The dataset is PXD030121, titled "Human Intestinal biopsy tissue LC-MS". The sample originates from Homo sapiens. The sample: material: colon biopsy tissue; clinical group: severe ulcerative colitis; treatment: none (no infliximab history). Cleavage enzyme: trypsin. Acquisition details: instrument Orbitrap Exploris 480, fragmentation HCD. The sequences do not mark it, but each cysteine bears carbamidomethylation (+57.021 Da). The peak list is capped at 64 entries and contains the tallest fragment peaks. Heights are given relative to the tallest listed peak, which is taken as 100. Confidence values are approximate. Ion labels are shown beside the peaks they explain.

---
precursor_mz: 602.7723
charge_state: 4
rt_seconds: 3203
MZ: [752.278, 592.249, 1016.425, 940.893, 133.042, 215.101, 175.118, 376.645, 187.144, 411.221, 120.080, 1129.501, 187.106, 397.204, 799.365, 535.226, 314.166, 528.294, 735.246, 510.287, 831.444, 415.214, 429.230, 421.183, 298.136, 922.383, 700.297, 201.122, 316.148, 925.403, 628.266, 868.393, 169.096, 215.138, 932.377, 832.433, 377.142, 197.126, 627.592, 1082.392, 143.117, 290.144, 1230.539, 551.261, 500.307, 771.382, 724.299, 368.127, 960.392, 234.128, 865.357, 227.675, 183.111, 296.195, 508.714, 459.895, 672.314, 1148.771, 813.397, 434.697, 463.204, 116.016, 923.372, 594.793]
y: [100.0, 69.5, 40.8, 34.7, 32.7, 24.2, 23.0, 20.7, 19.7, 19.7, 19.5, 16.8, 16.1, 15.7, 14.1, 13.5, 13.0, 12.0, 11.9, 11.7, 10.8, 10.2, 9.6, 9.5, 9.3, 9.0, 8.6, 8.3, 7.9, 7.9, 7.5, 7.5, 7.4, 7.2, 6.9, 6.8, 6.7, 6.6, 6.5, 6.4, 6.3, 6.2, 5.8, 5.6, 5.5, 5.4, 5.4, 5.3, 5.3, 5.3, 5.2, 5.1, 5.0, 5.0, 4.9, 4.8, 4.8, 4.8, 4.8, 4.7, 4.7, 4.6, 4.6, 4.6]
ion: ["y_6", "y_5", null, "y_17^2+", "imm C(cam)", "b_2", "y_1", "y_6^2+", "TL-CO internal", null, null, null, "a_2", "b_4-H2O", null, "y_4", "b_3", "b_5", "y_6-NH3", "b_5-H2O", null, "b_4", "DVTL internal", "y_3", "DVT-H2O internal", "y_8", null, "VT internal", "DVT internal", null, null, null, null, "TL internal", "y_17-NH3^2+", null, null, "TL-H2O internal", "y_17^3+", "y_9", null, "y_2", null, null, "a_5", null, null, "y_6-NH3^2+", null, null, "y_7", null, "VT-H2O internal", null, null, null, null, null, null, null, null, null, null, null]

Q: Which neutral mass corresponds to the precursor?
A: Evaluating 4 × (m/z − 1.00728) gives 2407.060 Da.

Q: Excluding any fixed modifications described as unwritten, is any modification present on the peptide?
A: The answer is no.

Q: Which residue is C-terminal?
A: It is arginine (R).

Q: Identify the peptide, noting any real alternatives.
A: VDVTLPSSYHGAVCGLCGNMDR (prob. 99%)

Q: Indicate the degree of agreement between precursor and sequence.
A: With a calculated m/z of 602.7752, the error comes to -4.9 ppm.